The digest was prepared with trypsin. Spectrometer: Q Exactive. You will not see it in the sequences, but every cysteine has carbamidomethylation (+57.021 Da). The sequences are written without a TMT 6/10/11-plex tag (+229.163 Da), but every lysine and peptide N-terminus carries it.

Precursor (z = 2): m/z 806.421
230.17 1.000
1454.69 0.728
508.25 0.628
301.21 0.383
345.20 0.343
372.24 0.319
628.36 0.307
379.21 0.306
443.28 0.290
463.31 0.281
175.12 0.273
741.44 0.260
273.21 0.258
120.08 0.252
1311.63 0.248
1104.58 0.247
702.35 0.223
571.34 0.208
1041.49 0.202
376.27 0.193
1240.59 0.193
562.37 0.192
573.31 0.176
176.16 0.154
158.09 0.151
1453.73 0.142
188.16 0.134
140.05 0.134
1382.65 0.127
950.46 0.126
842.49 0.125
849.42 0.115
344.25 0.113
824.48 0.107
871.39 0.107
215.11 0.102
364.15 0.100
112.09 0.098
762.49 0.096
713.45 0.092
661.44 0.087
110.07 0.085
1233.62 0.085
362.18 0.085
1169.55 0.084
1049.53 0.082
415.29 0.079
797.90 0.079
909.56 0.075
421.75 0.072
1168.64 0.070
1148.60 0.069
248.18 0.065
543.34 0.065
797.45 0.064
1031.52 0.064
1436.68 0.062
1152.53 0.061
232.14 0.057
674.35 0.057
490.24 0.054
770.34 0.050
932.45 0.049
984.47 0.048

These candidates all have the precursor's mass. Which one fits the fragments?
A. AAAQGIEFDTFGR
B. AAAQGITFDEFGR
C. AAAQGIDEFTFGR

The answer is B. b and y ions with a match: 16 for A, 20 for B and 16 for C.

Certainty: firm
Peaks accounted for: imm R-NH3 at 112.09, imm F at 120.08, y1-NH3 at 158.09, y1 at 175.12, y2-NH3 at 215.11, tag ion at 230.17, y2 at 232.14, a1 at 273.21, b1 at 301.21, a2 at 344.25, y3-NH3 at 362.18, internal TFD at 364.15, b2 at 372.24, y3 at 379.21, a3 at 415.29, b3 at 443.28, y4-H2O at 490.24, y4 at 508.25, a4 at 543.34, b4 at 571.34, b5 at 628.36, a6 at 713.45, b6 at 741.44, y6 at 770.34, parent-NH3²⁺ at 797.90, b7-H2O at 824.48, b7 at 842.49, y7 at 871.39, y8 at 984.47, y9 at 1041.49, b9 at 1104.58, y10-NH3 at 1152.53, y10 at 1169.55, b10 at 1233.62, y11 at 1240.59, y12 at 1311.63